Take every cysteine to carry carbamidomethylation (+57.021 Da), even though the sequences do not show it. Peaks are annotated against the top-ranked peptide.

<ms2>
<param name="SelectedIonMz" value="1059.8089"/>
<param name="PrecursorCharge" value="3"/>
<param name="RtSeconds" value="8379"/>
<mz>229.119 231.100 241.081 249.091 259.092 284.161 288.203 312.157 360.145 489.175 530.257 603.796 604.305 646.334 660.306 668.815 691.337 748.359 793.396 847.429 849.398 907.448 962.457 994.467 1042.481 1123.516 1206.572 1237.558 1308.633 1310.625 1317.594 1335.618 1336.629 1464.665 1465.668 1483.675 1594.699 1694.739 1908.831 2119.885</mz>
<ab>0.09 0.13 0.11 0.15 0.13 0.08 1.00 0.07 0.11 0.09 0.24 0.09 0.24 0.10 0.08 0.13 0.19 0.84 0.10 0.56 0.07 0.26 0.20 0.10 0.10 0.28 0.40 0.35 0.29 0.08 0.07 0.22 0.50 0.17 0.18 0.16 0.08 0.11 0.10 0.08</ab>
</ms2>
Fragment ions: 288.203 is y2+ +LR, 604.305 is y6+, 691.337 is y7+ +S, 748.359 is y8+ +G, 847.429 is y9+ +V, 962.457 is y10+ +D, 530.257 is y11++ +P, 1206.572 is y12+ +F, 603.796 is y12++, 1335.618 is y13+ +E, 1464.665 is y14+ +E, 1694.739 is y16+ +TE, 229.119 is b2+ +DL, 646.334 is b5+ +FNR, 793.396 is b6+ +F, 907.448 is b7+ +N, 994.467 is b8+ +S, 1123.516 is b9+ +E, 1237.558 is b10+ +N, 1336.629 is b11+ +V, 668.815 is b11++, 1483.675 is b12+ +M[Oxidation], 1042.481 is y11-NH3+, 1317.594 is y13-H2O+, 660.306 is b11-NH3++, 1465.668 is b12-H2O+, 1308.633 is a11+, 231.100 is internal-TE, 241.081 is internal-EE-H2O, 249.091 is internal-M[Oxidation]T, 259.092 is internal-EE, 312.157 is internal-PDV
Best match: DLFNRFNSENVM[Oxidation]TEEEFPDVGSGGSDLR [0.99]
Error: +1.8 ppm
Matched intensity: 92%
Measured neutral mass: 3176.405 Da

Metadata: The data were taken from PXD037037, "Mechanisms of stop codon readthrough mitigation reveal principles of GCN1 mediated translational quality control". Organisms in this study: Caenorhabditis elegans and Homo sapiens. The digest was prepared with trypsin. The fragmentation method was HCD, and the measurements were made on Q Exactive HF.